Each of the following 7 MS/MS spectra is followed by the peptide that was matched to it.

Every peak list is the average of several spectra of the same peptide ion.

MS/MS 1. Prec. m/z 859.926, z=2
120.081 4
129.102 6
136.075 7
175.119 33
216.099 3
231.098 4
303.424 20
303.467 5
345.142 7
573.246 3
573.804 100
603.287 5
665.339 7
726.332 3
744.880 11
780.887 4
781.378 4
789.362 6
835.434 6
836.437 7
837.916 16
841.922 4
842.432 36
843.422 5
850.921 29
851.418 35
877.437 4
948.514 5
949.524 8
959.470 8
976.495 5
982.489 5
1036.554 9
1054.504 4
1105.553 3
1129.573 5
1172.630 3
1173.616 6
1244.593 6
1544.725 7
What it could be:
#1 TENLDGIVAWSSRDR (90%)
Molecular formula: C72H115N23O26
Marked peaks: 175.119 [y(1)], 231.098 [b(2)], 345.142 [b(3)], 573.246 [b(5)], 573.804 [y(10)^2], 603.287 [y(5)-NH3], 726.332 [b(7)-NH3], 744.880 [y(13)^2], 789.362 [y(6)-NH3], 842.432 [b(8)], 843.422 [b(8) isotope], 850.921 [parent-H2O^2], 851.418 [parent-NH3^2], 877.437 [y(7)], 959.470 [y(8)-NH3], 976.495 [y(8)], 1129.573 [y(10)-NH3], 1244.593 [y(11)-NH3], 1544.725 [b(14)]

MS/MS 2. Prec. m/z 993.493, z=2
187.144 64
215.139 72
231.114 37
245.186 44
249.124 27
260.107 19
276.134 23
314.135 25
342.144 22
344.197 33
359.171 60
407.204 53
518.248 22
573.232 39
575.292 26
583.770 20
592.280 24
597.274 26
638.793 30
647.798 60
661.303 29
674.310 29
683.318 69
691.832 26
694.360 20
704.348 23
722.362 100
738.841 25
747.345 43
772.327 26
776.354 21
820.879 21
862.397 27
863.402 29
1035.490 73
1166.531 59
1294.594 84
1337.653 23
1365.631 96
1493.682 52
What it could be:
#1 TAPHPAFPTDMQAQFTLL (99%)
Molecular formula: C91H136N22O26S
Marked peaks: 187.144 [TL-CO internal], 215.139 [TL internal], 231.114 [FT-H2O internal], 245.186 [y(2)], 249.124 [FT internal], 260.107 [MQ internal], 276.134 [QF internal], 314.135 [PTD internal], 407.204 [b(4)], 518.248 [b(10)^2], 573.232 [PTDMQ internal], 575.292 [b(6)], 583.770 [b(11)^2], 638.793 [b(12)-H2O^2], 647.798 [b(12)^2], 674.310 [b(13)-H2O^2], 683.318 [b(13)^2], 694.360 [a(7)], 704.348 [b(7)-H2O], 722.362 [b(7)], 747.345 [b(14)^2], 820.879 [b(15)^2], 862.397 [b(16)-H2O^2], 1035.490 [b(10)], 1166.531 [b(11)], 1294.594 [b(12)], 1365.631 [b(13)], 1493.682 [b(14)]

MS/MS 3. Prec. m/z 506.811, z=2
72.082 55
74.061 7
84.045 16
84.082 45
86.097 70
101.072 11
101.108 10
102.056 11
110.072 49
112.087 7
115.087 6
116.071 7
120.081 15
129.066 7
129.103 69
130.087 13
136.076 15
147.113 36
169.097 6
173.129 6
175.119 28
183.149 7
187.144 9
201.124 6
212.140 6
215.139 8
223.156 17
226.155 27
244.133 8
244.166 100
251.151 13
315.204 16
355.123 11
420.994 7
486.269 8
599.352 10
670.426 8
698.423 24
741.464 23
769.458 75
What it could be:
#1 TIRDIVAPK (99%)
Molecular formula: C45H81N13O13
Marked peaks: 72.082 [imm(V)], 74.061 [a(1)], 84.082 [imm(K-NH3)], 86.097 [imm(L/I)], 101.108 [imm(K)], 112.087 [imm(R-NH3)], 129.103 [y(1)-H2O], 130.087 [y(1)-NH3], 147.113 [y(1)], 169.097 [AP internal], 187.144 [a(2)], 215.139 [b(2)], 226.155 [y(2)-H2O], 244.166 [y(2)], 315.204 [y(3)], 486.269 [b(4)], 599.352 [b(5)], 670.426 [a(6)], 698.423 [b(6)], 741.464 [a(7)], 769.458 [b(7)]

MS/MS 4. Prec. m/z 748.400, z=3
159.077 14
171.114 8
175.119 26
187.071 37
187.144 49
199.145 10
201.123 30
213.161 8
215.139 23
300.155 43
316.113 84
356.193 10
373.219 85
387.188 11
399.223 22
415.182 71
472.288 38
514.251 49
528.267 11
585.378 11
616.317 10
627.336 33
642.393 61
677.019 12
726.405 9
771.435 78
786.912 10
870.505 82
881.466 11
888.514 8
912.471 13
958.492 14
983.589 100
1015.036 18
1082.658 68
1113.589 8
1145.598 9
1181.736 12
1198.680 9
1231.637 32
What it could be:
#1 TIIDDLGEKLGC(cam)GAHVIYLR (90%)
Molecular formula: C99H163N27O30S
Marked peaks: 175.119 [y(1)], 187.144 [a(2)], 215.139 [b(2)], 677.019 [y(18)^3], 786.912 [y(14)^2], 958.492 [y(17)^2], 1015.036 [y(18)^2], 1145.598 [y(10)]

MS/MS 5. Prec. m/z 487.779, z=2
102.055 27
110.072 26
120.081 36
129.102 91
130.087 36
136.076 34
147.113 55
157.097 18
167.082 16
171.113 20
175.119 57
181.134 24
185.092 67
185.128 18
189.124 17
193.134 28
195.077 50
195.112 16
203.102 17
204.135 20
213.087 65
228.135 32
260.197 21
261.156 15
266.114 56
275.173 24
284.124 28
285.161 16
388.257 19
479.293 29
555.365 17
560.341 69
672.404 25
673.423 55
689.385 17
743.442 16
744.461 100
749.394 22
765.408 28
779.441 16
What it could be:
#1 (ac)-STALATLAGK (99%)
Molecular formula: C42H75N11O15
Marked peaks: 102.055 [a(1)], 129.102 [y(1)-H2O], 130.087 [y(1)-NH3], 147.113 [y(1)], 203.102 [a(2)], 204.135 [y(2)], 213.087 [b(2)-H2O], 275.173 [y(3)], 284.124 [b(3)-H2O], 388.257 [y(4)], 560.341 [y(6)], 673.423 [y(7)], 744.461 [y(8)]

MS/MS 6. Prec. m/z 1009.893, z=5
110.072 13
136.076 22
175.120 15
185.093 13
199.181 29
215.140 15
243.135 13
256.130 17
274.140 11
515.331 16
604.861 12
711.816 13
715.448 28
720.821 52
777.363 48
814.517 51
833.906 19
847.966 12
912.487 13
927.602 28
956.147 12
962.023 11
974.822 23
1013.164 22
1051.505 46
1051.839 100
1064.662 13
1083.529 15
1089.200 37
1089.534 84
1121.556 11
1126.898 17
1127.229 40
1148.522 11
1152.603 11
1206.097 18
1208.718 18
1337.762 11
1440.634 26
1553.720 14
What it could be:
#1 TTAAC(cam)ESLGKEYEILLIDDGSSDN(deam)SAHMLVEASQAEGSHIVSILLNR (90%)
Molecular formula: C213H346N58O79S2
Marked peaks: 110.072 [imm(H)], 136.076 [imm(Y)], 175.120 [y(1)], 185.093 [b(2)-H2O], 215.140 [EI-CO internal], 243.135 [EI internal], 256.130 [b(3)-H2O], 274.140 [b(3)], 515.331 [y(4)], 604.861 [y(11)^2], 711.816 [b(13)-H2O^2], 715.448 [y(6)], 720.821 [b(13)^2], 777.363 [b(14)^2], 814.517 [y(7)], 833.906 [b(15)^2], 847.966 [y(16)^2], 912.487 [y(17)^2], 927.602 [y(8)], 956.147 [y(27)^3], 962.023 [y(18)^2], 1051.839 [y(30)^3], 1064.662 [y(9)], 1089.534 [y(31)^3], 1127.229 [y(32)^3], 1148.522 [b(11)], 1152.603 [y(21)^2], 1208.718 [y(11)], 1337.762 [y(12)], 1440.634 [b(13)], 1553.720 [b(14)]

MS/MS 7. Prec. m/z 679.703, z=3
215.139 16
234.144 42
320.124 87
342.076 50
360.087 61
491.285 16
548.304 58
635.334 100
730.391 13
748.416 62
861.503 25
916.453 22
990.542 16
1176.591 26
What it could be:
#1 TPISSIMGFLELLSGSGLSK (90%)
Molecular formula: C91H153N21O29S
Marked peaks: 234.144 [y(2)], 491.285 [y(5)], 548.304 [y(6)], 635.334 [y(7)], 748.416 [y(8)], 861.503 [y(9)], 916.453 [b(9)-H2O], 990.542 [y(10)], 1176.591 [b(11)]

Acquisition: Species: Escherichia coli. The technique used to fragment the peptides was HCD.